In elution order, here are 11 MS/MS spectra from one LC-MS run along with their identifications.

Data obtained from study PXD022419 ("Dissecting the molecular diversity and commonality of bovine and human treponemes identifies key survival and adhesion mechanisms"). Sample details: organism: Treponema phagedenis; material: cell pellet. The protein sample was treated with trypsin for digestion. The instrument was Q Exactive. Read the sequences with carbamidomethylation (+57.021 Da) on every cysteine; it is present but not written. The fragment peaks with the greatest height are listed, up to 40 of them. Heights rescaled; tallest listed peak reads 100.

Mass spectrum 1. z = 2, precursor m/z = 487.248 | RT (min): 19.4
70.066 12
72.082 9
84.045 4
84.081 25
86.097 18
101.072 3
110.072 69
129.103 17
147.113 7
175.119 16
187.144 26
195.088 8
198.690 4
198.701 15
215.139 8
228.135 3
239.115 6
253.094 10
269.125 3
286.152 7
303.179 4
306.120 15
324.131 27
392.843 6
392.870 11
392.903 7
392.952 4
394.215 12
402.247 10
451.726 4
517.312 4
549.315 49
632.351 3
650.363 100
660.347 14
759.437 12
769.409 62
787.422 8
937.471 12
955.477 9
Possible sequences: {"ADHTFVQR": "99%"}
Backbone bonds with an ion: 7 of 7; Precursor neutral mass: 972.481 Da
Annotated peaks:
imm(V)	72.08
imm(Q-NH3)	84.05
imm(Q)	101.07
imm(H)	110.07
y1	175.12
internal VQ	228.14
internal HT	239.12
internal DH	253.09
y2-NH3	286.15
y2	303.18
b3-H2O	306.12
b3	324.13
y6²⁺	394.22
y3	402.25
y7²⁺	451.73
y4	549.32
y5-H2O	632.35
y5	650.36
y6-H2O	769.41
y6	787.42

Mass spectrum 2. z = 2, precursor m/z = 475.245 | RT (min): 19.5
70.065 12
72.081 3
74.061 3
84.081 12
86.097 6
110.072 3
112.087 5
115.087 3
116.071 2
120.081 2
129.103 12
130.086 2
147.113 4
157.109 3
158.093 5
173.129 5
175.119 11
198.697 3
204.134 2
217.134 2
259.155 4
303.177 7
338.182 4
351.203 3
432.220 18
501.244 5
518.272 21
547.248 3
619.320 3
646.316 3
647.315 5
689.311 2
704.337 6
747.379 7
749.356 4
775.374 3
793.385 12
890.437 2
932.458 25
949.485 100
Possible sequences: {"RFVDEGAR": "99%"}
Backbone bonds with an ion: 7 of 7; Precursor neutral mass: 948.475 Da
Annotated peaks:
imm(V)	72.08
imm(R-NH3)	112.09
imm(F)	120.08
y1-H2O	157.11
y1-NH3	158.09
y1	175.12
y3	303.18
y4	432.22
b4-NH3	501.24
b4	518.27
y5	547.25
a5	619.32
y6	646.32
b5	647.32
b6	704.34
a7	747.38
b7	775.37
y7	793.39
precursor	949.49

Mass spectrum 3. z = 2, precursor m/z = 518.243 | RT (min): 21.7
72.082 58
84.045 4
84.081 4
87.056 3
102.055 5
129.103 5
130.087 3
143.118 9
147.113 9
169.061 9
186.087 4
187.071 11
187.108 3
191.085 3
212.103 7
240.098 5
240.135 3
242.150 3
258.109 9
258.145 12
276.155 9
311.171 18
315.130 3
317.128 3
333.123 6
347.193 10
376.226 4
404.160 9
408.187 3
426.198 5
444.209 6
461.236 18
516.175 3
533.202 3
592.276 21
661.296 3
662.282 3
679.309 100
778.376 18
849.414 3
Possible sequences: {"EGAVSMNAEK": "99%"}
Backbone bonds with an ion: 8 of 9; Precursor neutral mass: 1034.471 Da
Annotated peaks:
imm(V)	72.08
imm(E-H2O)	84.05
imm(K-NH3)	84.08
imm(N)	87.06
a1	102.06
y1-H2O	129.10
y1-NH3	130.09
y1	147.11
b2-H2O	169.06
internal NA	186.09
b2	187.07
internal VS	187.11
b3-H2O	240.10
b3	258.11
y2-H2O	258.15
y2	276.16
internal NAE	315.13
internal MNA	317.13
internal SMN	333.12
y3	347.19
internal SMNA	404.16
b5-H2O	426.20
b5	444.21
y4	461.24
y5	592.28
y6-H2O	661.30
y6-NH3	662.28
y6	679.31
y7	778.38
y8	849.41

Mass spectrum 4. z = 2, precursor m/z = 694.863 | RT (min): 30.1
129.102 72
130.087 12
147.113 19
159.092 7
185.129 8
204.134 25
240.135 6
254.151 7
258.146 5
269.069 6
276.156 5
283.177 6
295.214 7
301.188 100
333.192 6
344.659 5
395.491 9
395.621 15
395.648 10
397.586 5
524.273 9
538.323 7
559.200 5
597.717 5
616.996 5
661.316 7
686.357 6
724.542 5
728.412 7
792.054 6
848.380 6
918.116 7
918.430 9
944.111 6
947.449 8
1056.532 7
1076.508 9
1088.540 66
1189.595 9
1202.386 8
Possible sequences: {"KALGTWAGSTDPGK": "99%"}
Backbone bonds with an ion: 7 of 13; Precursor neutral mass: 1387.711 Da
Annotated peaks:
y1-H2O	129.10
y1-NH3	130.09
y1	147.11
imm(W)	159.09
internal AL	185.13
y2	204.13
y3-H2O	283.18
b3-H2O	295.21
y3	301.19
y7	661.32
precursor-NH3²⁺	686.36
b7	728.41
y9	918.43
y11	1076.51
b11	1088.54
y12	1189.60

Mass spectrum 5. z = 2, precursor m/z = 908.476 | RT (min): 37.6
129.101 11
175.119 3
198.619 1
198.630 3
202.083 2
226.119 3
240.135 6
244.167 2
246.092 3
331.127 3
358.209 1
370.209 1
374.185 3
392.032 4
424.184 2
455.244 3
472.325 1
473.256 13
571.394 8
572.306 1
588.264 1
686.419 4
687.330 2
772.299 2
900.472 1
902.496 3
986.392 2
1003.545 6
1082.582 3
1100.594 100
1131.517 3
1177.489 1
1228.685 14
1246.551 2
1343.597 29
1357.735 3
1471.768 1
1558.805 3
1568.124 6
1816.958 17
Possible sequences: {"ASVSNEKPTSEDVALLR": "99%"}
Backbone bonds with an ion: 11 of 16; Precursor neutral mass: 1814.937 Da
Annotated peaks:
y1	175.12
internal SN	202.08
b3-H2O	240.14
internal SNE	331.13
y4	472.33
y5	571.39
b6	588.26
y6	686.42
y8	902.50
y9	1003.55
y10-H2O	1082.58
y10	1100.59
y11	1228.69
y12	1357.74
y13	1471.77
y14	1558.81
Further peaks fit a co-eluting peptide: MNKVPDLTDDDVDNPK (2+, m/z 908.43): y2 244.17, b2 246.09, y3 358.21, b3 374.19, b4 473.26, y5 572.31, y6 687.33, y10 1131.52, y11 1246.55, y12 1343.60

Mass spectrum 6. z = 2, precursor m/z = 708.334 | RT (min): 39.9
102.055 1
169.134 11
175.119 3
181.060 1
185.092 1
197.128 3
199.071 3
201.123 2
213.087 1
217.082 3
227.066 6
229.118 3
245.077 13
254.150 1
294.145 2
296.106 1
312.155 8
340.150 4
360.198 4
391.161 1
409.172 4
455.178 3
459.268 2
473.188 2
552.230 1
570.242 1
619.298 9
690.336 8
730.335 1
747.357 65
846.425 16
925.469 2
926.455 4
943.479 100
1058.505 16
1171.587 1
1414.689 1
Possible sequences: {"EDIDPVGACVGQR": "99%"}
Backbone bonds with an ion: 10 of 12; Precursor neutral mass: 1414.653 Da
Annotated peaks:
a1	102.06
internal PV-CO	169.13
y1	175.12
internal DP-CO	185.09
internal PV	197.13
internal DI-CO	201.12
internal DP	213.09
a2	217.08
b2-H2O	227.07
internal DI	229.12
b2	245.08
internal PVG	254.15
internal DPV	312.16
b3-H2O	340.15
y3	360.20
b4-H2O	455.18
y4	459.27
b4	473.19
b5-H2O	552.23
b5	570.24
y5	619.30
y6	690.34
y7-NH3	730.34
y7	747.36
y8	846.43
y9-NH3	926.46
y9	943.48
y10	1058.51
y11	1171.59

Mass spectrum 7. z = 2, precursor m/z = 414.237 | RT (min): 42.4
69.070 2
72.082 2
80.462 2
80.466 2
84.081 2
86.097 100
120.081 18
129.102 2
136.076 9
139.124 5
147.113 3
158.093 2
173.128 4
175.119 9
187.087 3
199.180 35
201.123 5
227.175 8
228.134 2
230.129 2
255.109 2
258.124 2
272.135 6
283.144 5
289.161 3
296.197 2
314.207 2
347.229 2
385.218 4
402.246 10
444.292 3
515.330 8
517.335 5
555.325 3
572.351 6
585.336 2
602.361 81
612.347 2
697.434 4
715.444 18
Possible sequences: {"FYAVSLK": "85%"}
Backbone bonds with an ion: 3 of 6; Precursor neutral mass: 826.459 Da
Annotated peaks:
imm(V)	72.08
imm(K-NH3)	84.08
imm(L/I)	86.10
imm(F)	120.08
y1-H2O	129.10
imm(Y)	136.08
y1	147.11
a2	283.14
y3	347.23
y5	517.34

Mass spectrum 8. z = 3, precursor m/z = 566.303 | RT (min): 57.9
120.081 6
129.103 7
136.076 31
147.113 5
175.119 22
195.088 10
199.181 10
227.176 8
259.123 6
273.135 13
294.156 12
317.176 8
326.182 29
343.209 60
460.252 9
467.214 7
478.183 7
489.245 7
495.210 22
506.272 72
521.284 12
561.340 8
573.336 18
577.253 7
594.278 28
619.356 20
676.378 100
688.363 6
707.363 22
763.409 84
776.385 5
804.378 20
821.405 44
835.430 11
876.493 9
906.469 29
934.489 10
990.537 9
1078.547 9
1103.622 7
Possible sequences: {"NWGHVINLSGLYPAR": "99%"}
Backbone bonds with an ion: 10 of 14; Precursor neutral mass: 1695.887 Da
Annotated peaks:
imm(Y)	136.08
y1	175.12
internal GH	195.09
a2	273.14
internal GHV	294.16
y3-NH3	326.18
y3	343.21
a4	467.21
b4-NH3	478.18
y4-NH3	489.25
b4	495.21
y4	506.27
b5-NH3	577.25
b5	594.28
y5	619.36
y6	676.38
b6	707.36
y7	763.41
b7-NH3	804.38
b7	821.41
y8	876.49
b8	934.49
y9	990.54
b10	1078.55
y10	1103.62
Further peaks fit a co-eluting peptide: ILAFDIPSTR (2+, m/z 566.82): b2 227.18, y4 460.25, y5 573.34, y6 688.36, y7 835.43, y8 906.47

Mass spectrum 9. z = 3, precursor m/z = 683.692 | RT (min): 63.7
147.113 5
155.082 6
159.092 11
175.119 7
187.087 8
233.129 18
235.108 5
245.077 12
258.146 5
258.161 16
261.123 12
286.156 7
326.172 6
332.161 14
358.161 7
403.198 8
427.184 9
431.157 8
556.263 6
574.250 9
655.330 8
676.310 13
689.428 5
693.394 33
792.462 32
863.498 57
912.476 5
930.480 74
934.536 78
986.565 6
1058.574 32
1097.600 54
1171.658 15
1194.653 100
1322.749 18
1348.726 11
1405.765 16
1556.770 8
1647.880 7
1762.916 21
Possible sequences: {"VWDEISFIKPVETEVEK via the M+1 peak": "90%"}
Backbone bonds with an ion: 7 of 16; Precursor neutral mass: 2048.054 Da (M+1 peak)
Annotated peaks:
y1	147.11
imm(W)	159.09
y2-H2O	258.15
a2	258.16
b2	286.16
internal PVE	326.17
internal DEI	358.16
internal WDE	431.16
internal PVETE	556.26
internal PVETEV	655.33
y8-H2O	912.48
y8	930.48
y9	1058.57
y10	1171.66
y12	1405.77
y14	1647.88
y15	1762.92

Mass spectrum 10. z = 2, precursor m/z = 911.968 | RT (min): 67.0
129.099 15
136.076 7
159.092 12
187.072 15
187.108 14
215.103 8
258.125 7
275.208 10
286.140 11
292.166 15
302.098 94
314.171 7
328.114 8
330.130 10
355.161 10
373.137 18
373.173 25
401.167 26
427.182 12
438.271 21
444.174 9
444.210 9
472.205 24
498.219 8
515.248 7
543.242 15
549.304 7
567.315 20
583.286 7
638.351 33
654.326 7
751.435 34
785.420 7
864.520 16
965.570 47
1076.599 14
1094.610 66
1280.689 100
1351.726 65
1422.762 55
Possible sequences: {"ADDVAAWETILAEYKK": "99%"}
Backbone bonds with an ion: 13 of 15; Precursor neutral mass: 1821.921 Da
Annotated peaks:
imm(Y)	136.08
imm(W)	159.09
b2	187.07
internal DV-CO	187.11
internal DV	215.10
internal AW	258.13
y2	275.21
internal DVA	286.14
internal YK	292.17
b3	302.10
internal LAE	314.17
internal DDV	330.13
a4	373.17
b4	401.17
y3	438.27
a5	444.21
b5	472.21
a6	515.25
b6	543.24
y4-H2O	549.30
y4	567.32
y5	638.35
y6	751.44
y7	864.52
y8	965.57
y9-H2O	1076.60
y9	1094.61
y10	1280.69
y11	1351.73
y12	1422.76

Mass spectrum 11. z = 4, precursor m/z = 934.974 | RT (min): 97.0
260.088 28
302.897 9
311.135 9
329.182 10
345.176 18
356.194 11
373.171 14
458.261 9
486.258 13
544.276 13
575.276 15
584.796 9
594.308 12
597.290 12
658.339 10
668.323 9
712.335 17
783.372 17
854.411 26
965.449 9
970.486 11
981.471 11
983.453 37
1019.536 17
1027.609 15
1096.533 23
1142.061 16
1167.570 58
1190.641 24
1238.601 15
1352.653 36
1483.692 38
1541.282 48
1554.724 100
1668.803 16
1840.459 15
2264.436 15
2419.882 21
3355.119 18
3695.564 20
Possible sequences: {"SDGLLEASTIIQNIASQTNLLAMNAAIEAAHAGNEGK": "90%"}
Backbone bonds with an ion: 15 of 36; Precursor neutral mass: 3735.867 Da
Annotated peaks:
b3	260.09
internal TNL	329.18
a4	345.18
internal IQN	356.19
b4	373.17
a5	458.26
b5	486.26
y6	575.28
y18³⁺	594.31
b6-H2O	597.29
b7-H2O	668.32
y7	712.34
y8	783.37
y9	854.41
y10-H2O	965.45
y10	983.45
y11	1096.53
y12	1167.57
y13	1238.60
y14	1352.65
y15	1483.69
y16	1554.72